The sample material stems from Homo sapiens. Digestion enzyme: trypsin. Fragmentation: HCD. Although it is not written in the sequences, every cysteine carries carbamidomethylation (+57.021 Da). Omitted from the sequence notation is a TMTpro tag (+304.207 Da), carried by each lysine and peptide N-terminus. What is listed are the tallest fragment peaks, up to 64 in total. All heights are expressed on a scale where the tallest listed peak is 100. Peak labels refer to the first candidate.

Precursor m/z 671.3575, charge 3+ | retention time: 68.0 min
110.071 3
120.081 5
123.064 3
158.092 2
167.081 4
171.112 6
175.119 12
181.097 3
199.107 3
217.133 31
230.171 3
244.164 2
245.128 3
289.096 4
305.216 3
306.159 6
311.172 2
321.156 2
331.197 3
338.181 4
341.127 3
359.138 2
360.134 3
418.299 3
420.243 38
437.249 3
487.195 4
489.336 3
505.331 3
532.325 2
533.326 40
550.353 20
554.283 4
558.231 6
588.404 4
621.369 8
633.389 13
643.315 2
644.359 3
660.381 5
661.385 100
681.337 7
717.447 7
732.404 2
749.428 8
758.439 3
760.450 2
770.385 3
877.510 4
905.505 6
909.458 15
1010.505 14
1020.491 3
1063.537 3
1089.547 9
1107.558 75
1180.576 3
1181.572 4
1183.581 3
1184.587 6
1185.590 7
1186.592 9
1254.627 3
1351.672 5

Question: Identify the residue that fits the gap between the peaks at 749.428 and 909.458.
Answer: Difference 160.030, in line with cysteine (C) with carbamidomethylation (residue mass 160.031).

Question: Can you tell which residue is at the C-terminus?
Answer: Arginine, R.

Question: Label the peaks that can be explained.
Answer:
- y1, 175.119
- y2, 338.181
- y3, 437.249
- y5, 621.369
- y6, 749.428
- y7, 909.458
- y8, 1010.505
- y9, 1107.558
- y9(2+), 554.283
- y10, 1254.627
- y11, 1351.672
- b1, 420.243
- b2, 533.326
- b3, 661.385
- b4, 758.439
- b5, 905.505
- y1-17, 158.092
- y2-17, 321.156
- y4-18, 532.325
- y6-17, 732.404
- y9-18, 1089.547
- b3-17, 644.359
- a2, 505.331
- a3, 633.389
- a5, 877.510
- int PT-28, 171.112
- int PT-18, 181.097
- int PT, 199.107
- int PF-28, 217.133
- int PF, 245.128
- int CQ, 289.096
- int PTC-18, 341.127
- int PTC, 359.138
- int CQA, 360.134
- int PTCQ, 487.195
- int PTCQA, 558.231
- Imm-F, 120.081
- whole tag, 305.216

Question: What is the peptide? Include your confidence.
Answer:
1. DLQPFPTCQALVYR: 99%